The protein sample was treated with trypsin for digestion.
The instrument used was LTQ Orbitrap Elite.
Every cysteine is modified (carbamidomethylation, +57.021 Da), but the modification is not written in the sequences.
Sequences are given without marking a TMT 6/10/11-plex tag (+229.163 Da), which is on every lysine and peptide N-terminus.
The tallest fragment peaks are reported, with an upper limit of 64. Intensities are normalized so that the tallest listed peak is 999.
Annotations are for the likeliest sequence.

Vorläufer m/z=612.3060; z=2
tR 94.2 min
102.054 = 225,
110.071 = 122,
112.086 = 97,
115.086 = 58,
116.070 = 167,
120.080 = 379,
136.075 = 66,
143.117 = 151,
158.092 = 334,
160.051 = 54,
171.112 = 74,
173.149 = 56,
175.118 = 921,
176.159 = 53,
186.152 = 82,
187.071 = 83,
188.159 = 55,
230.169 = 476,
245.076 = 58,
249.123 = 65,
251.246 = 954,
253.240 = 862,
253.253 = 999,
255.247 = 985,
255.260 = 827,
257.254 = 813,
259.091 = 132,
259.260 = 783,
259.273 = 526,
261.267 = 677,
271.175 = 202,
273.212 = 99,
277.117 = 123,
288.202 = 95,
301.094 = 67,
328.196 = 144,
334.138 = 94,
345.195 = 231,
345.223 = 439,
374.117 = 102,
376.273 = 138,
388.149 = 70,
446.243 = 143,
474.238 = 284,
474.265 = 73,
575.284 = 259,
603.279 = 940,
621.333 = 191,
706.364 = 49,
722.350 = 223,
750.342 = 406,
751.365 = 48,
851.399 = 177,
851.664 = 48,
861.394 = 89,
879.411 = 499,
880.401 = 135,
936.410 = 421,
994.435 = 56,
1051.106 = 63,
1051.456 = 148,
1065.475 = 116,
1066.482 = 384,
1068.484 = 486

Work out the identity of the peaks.
y1 +R	175.118
y2 +L	288.202
y3 +G	345.223
y4 +E	474.265
y5 +F	621.333
y7 +EE	879.411
b1 +D	345.195
b2 +E	474.238
b3 +E	603.279
b4 +F	750.342
b6 +EG	936.410
y1-NH3	158.092
y2-NH3	271.175
y3-NH3	328.196
a2	446.243
a3	575.284
a4	722.350
internal FEG	334.138
imm E	102.054
imm R-NH3	112.086
imm F	120.080
tag ion	230.169

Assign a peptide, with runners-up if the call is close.
DEEFEGLR
Probability correct: 99%
Other possibilities: n/a

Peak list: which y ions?
y1, y2, y3, y4, y5 and y7.

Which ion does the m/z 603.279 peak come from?
m/z 603.279: b3, the first 3 residues (DEE), charge 1+.

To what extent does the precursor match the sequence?
The m/z calculates to 612.3089, so the error is -4.8 ppm.

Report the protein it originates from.
ER membrane protein complex subunit 10 (MGAL_10B032936, A0A8B6BNW5), residues 3 to 10.